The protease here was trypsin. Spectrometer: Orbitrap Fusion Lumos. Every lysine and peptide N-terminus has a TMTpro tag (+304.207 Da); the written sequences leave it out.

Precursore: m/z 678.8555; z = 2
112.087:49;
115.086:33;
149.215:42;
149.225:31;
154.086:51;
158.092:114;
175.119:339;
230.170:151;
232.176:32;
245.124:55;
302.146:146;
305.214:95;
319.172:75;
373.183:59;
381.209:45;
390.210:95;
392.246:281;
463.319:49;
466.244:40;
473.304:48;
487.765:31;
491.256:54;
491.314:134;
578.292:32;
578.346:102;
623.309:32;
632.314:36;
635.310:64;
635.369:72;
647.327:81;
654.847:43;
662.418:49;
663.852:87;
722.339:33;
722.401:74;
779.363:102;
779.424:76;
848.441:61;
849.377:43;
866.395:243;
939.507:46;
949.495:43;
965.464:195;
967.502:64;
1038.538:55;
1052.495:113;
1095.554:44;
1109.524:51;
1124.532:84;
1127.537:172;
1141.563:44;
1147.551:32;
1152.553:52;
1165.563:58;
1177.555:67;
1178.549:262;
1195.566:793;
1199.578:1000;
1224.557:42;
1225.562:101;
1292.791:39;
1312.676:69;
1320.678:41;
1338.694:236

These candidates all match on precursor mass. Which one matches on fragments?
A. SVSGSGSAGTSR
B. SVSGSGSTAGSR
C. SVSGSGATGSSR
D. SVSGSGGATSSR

SVSGSGSTAGSR (B).

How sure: very strong
Fragment annotation: imm R-NH3 (112.087) | y1-NH3 (158.092) | y1 (175.119) | y2-NH3 (245.124) | y3-NH3 (302.146) | whole tag (305.214) | y3 (319.172) | y4-NH3 (373.183) | y4 (390.210) | b1 (392.246) | a2 (463.319) | b2-H2O (473.304) | y5 (491.256) | b2 (491.314) | y6 (578.292) | b3 (578.346) | y7 (635.310) | b4 (635.369) | y8 (722.339) | b5 (722.401) | y9 (779.363) | b6 (779.424) | b7-H2O (848.441) | y10-NH3 (849.377) | y10 (866.395) | a8 (939.507) | b8-H2O (949.495) | y11 (965.464) | b8 (967.502) | b9 (1038.538) | b10 (1095.554)